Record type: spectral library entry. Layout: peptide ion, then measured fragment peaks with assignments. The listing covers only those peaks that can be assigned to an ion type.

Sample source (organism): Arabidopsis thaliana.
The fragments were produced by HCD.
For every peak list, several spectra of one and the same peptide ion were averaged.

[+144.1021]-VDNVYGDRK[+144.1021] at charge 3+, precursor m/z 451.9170
136.076	983 <imm Y>
145.109	999 <whole tag>
215.649	58 <y2-NH3++>
216.182	89 <a1>
224.162	488 <y2++>
244.178	113 <b1>
291.216	815 <y1>
329.145	170 <int. DNV>
359.205	240 <b2>
383.205	46 <y5-NH3++>
391.719	120 <y5++>
392.215	39 <y5++ isotope>
430.290	194 <y2-NH3>
446.242	55 <parent-NH3+++>
447.318	192 <y2>
456.220	58 <b3-NH3>
489.760	39 <y7-NH3++>
498.273	187 <y7++>
544.325	136 <a4>
545.320	64 <y3-NH3>
555.789	98 <y8++>
572.317	215 <b4>
602.336	161 <y4-NH3>
619.365	170 <y4>
765.403	127 <y5-NH3>
782.428	275 <y5>
881.501	34 <y6>
Probability correct: 0.99

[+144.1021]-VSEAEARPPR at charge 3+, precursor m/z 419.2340
102.055	274 <imm E>
145.109	806 <whole tag>
157.109	84 <y1-H2O>
158.092	174 <y1-NH3>
173.092	84 <int. EA-CO>
175.119	999 <y1>
183.076	58 <int. EA-H2O>
185.116	172 <y3++>
189.087	193 <int. SE-CO>
195.113	46 <int. PP>
199.072	56 <int. SE-H2O>
201.087	135 <int. EA>
216.183	168 <a1>
217.082	283 <int. SE>
228.146	170 <int. AR>
244.178	252 <b1>
254.161	49 <y2-H2O>
254.654	74 <y4-NH3++>
255.144	127 <y2-NH3>
272.172	219 <y2>
288.119	95 <int. SEA>
298.685	990 <y5++>
331.210	85 <b2>
351.214	170 <y3-H2O>
352.198	310 <y3-NH3>
369.224	990 <y3>
398.725	218 <y7++>
413.228	88 <parent-H2O+++>
428.225	75 <int. AEAR>
432.258	110 <a3>
442.242	53 <b3-H2O>
444.237	86 <b7++>
460.252	475 <b3>
506.762	213 <y9++>
508.299	120 <y4-NH3>
531.290	256 <b4>
579.336	293 <y5-NH3>
660.332	123 <b5>
708.378	130 <y6-NH3>
779.417	151 <y7-NH3>
995.492	58 <y9-NH3>
Probability correct: 0.99

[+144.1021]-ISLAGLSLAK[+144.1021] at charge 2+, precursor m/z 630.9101
143.118	20 <int. GL-CO>
145.109	999 <whole tag>
157.133	12 <int. LA-CO>
171.112	19 <int. GL>
173.128	58 <int. SL-CO>
185.128	17 <int. LA>
201.124	74 <int. SL>
230.198	137 <a1>
240.135	34 <int. GLS-H2O>
242.150	30 <int. LAG>
254.149	16 <int. SLA-H2O>
258.144	49 <int. GLS>
258.193	170 <b1>
272.162	14 <int. SLA>
291.215	657 <y1>
317.231	21 <a2>
327.216	107 <b2-H2O>
329.181	51 <int. SLAG>
344.243	19 <y2-H2O>
362.252	538 <y2>
430.314	206 <a3>
440.299	128 <b3-H2O>
458.309	209 <b3>
475.336	143 <y3>
529.346	95 <b4>
544.355	21 <y4-H2O>
562.368	221 <y4>
671.460	20 <a6>
675.451	56 <y5>
699.450	24 <b6>
732.473	129 <y6>
768.473	37 <b7-H2O>
785.498	17 <y7-H2O>
803.512	95 <y7>
916.592	21 <y8>
1003.622	44 <y9>
Probability correct: 0.99

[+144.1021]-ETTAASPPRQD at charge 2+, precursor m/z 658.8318
145.109	804 <whole tag>
157.096	112 <int. SP-CO>
185.092	104 <int. SP>
244.092	172 <y2-H2O>
245.077	135 <y2-NH3>
246.156	999 <a1>
274.151	913 <b1>
351.212	210 <int. PPR>
375.199	323 <b2>
401.178	152 <y3-NH3>
418.204	153 <y3>
458.237	485 <b3-H2O>
476.245	230 <b3>
498.230	243 <y4-NH3>
515.257	158 <y4>
529.273	330 <b4-H2O>
547.284	468 <b4>
595.281	837 <y5-NH3>
612.309	646 <y5>
618.321	322 <b5>
687.343	296 <b6-H2O>
699.338	442 <y6>
770.377	490 <y7>
841.413	432 <y8>
842.428	99 <y8 isotope>
942.458	313 <y9>
1043.509	462 <y10>
Probability correct: 0.99